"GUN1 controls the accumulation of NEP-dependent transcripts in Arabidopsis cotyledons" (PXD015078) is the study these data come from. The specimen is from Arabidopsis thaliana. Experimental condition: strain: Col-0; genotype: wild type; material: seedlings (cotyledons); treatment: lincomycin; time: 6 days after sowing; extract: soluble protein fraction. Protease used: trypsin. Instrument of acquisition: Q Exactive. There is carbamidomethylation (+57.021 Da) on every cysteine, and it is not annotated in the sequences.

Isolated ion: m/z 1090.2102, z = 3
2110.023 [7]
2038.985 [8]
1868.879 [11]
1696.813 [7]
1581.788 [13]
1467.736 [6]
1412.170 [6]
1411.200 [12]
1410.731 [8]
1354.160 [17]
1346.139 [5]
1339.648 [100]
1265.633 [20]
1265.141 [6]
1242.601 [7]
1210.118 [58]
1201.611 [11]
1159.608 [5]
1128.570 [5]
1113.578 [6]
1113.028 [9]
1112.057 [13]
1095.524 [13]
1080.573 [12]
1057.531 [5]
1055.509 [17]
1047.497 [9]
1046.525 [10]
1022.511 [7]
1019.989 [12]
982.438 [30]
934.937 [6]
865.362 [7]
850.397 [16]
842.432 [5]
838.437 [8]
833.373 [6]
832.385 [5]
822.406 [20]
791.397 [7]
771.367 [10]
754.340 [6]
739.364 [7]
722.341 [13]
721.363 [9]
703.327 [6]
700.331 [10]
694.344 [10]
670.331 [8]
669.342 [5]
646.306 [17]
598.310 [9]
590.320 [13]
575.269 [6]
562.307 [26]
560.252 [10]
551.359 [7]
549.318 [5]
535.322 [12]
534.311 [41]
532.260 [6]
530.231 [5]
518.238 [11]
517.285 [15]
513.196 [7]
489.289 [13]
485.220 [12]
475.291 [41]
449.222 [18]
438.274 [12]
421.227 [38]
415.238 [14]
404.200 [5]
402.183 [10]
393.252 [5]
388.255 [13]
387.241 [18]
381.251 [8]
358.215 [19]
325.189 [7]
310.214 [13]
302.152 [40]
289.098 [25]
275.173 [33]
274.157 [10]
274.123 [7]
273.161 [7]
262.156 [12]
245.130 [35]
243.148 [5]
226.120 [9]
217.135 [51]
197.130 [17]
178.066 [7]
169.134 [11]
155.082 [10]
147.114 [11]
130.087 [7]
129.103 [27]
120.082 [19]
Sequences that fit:
- FGPFLCQPVIAGLGDDNKPFICTMDSIGAK [98%]
PTMs: only the fixed ones; Theoretical neutral mass: 3267.5767 Da; Matched intensity: 78%; Cleavages seen: 23 of 29; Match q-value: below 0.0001; Observed mass: 3267.609 Da; Order taken from the database: F1-P3, P8-V9, G12-L13, G14-D15, G28-A29
Assigned peaks:
| m/z | ion |
|---|---|
| 120.082 | F immonium |
| 129.103 | y1-H2O |
| 130.087 | y1-NH3 |
| 147.114 | y1 |
| 155.082 | int GP |
| 169.134 | int PV-CO |
| 197.130 | int PV |
| 217.135 | int PF-CO |
| 226.120 | int QP |
| 243.148 | int NK |
| 245.130 | int PF |
| 274.123 | int LC |
| 274.157 | a3 |
| 275.173 | y3 |
| 289.098 | int CQ |
| 302.152 | b3 |
| 310.214 | int PVI |
| 325.189 | int QPV |
| 358.215 | int PFL |
| 381.251 | int PVIA |
| 388.255 | y4 |
| 402.183 | int LCQ |
| 415.238 | int GPFL |
| 421.227 | a4 |
| 438.274 | int QPVI |
| 449.222 | b4 |
| 475.291 | y5 |
| 485.220 | int CQPV |
| 534.311 | a5 |
| 551.359 | int PVIAGL |
| 562.307 | b5 |
| 590.320 | y6 |
| 646.306 | int PFLCQ |
| 670.331 | y12^2 |
| 694.344 | a6 |
| 721.363 | y7 |
| 722.341 | b6 |
| 791.397 | y14^2 |
| 822.406 | y8 |
| 832.385 | b7-H2O |
| 833.373 | b7-NH3 |
| 850.397 | b7 |
| 934.937 | y17^2 |
| 982.438 | y9 |
| 1019.989 | y19^2 |
| 1046.525 | b9 |
| 1055.509 | y20^2 |
| 1095.524 | y10 |
| 1112.057 | y21^2 |
| 1159.608 | b10 |
| 1201.611 | y23-NH3^2 |
| 1210.118 | y23^2 |
| 1242.601 | y11 |
| 1265.141 | y24-H2O^2 |
| 1265.633 | b23-H2O^2 |
| 1339.648 | y12 |
| 1354.160 | y25^2 |
| 1467.736 | y13 |
| 1581.788 | y14 |
| 1696.813 | y15 |
| 1868.879 | y17 |
| 2038.985 | y19 |
| 2110.023 | y20 |